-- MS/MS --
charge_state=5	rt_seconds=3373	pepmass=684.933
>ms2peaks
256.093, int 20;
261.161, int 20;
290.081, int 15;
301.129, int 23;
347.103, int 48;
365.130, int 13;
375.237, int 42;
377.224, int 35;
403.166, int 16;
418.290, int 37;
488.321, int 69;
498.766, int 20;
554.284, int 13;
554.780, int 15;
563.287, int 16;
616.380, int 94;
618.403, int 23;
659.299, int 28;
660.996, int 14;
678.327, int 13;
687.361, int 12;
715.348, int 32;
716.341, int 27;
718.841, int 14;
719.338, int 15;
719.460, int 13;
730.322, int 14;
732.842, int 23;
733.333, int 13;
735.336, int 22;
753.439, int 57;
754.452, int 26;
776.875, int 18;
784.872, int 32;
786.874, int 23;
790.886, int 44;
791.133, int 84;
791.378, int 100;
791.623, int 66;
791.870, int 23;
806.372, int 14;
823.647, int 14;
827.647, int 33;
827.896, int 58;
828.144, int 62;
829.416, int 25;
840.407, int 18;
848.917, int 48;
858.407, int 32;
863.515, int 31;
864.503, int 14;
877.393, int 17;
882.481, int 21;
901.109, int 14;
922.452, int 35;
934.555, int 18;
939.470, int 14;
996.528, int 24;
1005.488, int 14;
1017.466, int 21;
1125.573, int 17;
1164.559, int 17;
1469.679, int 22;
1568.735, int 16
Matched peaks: [(261.161, "b2"), (290.081, "internal C[Carbamidomethyl]E"), (301.129, "internal YH"), (347.103, "internal GC[Carbamidomethyl]E"), (365.130, "internal FGC[Carbamidomethyl]"), (375.237, "y3"), (377.224, "y6++"), (403.166, "internal C[Carbamidomethyl]EL"), (488.321, "y4"), (498.766, "y8++"), (554.284, "y9-H2O++"), (554.780, "y9-NH3++"), (563.287, "y9++"), (616.380, "y5"), (660.996, "y16+++"), (715.348, "y17+++"), (735.336, "y12++"), (753.439, "y6"), (784.872, "y13++"), (840.407, "y14-NH3++"), (848.917, "y14++"), (858.407, "y21+++"), (882.481, "y7"), (901.109, "y22+++"), (922.452, "y15++"), (996.528, "y8"), (1017.466, "b9-NH3"), (1125.573, "y9"), (1469.679, "y12"), (1568.735, "y13")]
Possible identities: {"LFGC[Carbamidomethyl]ELKADKDYHFKVDNDENEHQLSLR": 0.99}
Molecular formula: C149H226N42O49S
Monoisotopic mass: 3419.6205 Da
Explained intensity: 47%
Bonds covered: 16 of 27
Taxon: Homo sapiens
Observed mass: 3419.629 Da
Order taken from the database: L1-F2, G3-L6, A8-D11, D17-D19, S26-R28

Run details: The material is from Homo sapiens. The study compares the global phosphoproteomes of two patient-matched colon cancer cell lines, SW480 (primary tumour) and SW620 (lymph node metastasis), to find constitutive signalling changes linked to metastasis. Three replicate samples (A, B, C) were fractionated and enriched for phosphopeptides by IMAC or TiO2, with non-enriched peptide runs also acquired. Experimental condition: material: cultured colon cancer cells; method: Q Exactive LC-MS/MS. MS/MS fragmentation: HCD.